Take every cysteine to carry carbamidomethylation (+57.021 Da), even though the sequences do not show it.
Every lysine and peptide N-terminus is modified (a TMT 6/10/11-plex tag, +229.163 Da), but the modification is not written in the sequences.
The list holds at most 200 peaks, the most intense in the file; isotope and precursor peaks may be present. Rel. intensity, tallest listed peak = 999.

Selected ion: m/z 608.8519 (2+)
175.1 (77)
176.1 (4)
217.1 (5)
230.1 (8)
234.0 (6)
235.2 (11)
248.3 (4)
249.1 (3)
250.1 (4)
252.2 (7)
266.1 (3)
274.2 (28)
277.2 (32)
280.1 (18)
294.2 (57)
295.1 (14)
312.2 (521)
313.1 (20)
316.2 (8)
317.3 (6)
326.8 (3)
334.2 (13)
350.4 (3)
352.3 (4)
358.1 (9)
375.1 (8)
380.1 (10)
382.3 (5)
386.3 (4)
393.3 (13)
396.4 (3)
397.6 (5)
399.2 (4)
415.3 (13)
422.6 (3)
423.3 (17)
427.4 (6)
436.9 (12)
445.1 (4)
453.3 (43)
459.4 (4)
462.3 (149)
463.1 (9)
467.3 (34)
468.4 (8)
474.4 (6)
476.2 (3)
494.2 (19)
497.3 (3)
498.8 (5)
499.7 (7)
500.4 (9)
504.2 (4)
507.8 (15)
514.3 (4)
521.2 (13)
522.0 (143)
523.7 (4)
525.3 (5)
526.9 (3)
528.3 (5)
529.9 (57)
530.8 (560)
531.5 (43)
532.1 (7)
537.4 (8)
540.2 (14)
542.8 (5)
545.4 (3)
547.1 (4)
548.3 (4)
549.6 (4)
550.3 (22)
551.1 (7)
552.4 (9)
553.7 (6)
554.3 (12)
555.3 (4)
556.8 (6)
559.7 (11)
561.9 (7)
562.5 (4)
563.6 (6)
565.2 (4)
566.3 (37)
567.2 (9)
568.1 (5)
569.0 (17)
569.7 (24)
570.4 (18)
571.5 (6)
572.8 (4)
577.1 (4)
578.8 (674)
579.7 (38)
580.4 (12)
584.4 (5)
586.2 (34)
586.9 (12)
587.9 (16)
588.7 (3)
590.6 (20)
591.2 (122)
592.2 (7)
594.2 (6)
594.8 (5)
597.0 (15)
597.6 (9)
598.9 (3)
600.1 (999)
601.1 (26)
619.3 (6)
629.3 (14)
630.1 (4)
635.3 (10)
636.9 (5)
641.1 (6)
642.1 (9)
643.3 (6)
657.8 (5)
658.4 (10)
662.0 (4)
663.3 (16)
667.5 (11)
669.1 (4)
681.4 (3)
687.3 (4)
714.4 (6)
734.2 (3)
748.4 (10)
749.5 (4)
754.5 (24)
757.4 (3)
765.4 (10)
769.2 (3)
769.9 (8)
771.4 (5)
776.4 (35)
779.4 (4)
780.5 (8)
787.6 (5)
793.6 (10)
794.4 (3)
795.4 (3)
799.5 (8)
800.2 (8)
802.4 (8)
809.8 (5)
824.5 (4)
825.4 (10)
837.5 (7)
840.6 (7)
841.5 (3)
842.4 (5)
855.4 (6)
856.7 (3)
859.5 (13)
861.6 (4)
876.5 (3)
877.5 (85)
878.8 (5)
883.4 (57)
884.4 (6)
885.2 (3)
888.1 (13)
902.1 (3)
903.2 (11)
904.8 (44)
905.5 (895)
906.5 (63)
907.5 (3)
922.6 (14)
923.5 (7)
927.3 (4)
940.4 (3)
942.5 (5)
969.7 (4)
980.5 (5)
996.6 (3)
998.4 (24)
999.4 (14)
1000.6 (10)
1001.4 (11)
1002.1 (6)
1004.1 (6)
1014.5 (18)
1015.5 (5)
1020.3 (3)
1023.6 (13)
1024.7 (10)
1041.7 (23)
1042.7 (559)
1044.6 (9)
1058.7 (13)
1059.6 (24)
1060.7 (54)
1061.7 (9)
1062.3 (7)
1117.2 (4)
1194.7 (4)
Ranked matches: none found

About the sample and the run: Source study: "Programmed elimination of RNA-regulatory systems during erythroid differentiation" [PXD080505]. Species in the dataset: Homo sapiens and Mus musculus. Experimental condition: material: sorted blood reticulocytes; method: TMT multiplexed, SPS-MS3 with FAIMS; fraction: BPRP fraction 05. The sample was digested using trypsin. Frag. method: CID. Expect fragment mass errors of up to 0.5 m/z.